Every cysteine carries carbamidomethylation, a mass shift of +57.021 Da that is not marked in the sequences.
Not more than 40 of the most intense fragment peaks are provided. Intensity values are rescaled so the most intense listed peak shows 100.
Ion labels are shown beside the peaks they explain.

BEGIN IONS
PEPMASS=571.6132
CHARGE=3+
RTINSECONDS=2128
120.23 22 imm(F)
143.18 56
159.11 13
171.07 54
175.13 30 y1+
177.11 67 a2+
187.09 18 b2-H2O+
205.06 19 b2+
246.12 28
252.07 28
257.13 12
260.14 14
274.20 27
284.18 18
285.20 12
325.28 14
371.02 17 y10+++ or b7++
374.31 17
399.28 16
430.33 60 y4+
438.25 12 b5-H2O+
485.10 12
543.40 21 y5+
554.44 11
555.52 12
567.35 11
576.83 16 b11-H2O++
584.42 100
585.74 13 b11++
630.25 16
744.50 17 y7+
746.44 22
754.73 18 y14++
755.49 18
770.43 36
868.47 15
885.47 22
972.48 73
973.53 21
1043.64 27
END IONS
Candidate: GFGGHFHNDNSIAAIR 0.99
Elemental formula: C75H109N25O22; Calculated monoisotopic mass: 1711.8179 Da; Precursor error: -0.1 ppm; Intensity explained: 32%; Bond coverage: 5 of 15; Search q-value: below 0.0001; Species: Mycolicibacterium smegmatis; Measured neutral mass: 1711.818 Da; Order not shown by the fragments: G1-F2, G3-D9, N10-S11, A13-I15

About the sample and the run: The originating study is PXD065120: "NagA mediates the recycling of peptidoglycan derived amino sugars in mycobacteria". Biological source: Mycolicibacterium smegmatis. Sample conditions: material: whole cells; medium: Middlebrook 7H9; time: mid-exponential phase (OD600 0.8); genotype: wild type. Digest: trypsin. The peptides were measured on Orbitrap Fusion. Fragment masses are of low resolution, good to about 0.5 m/z.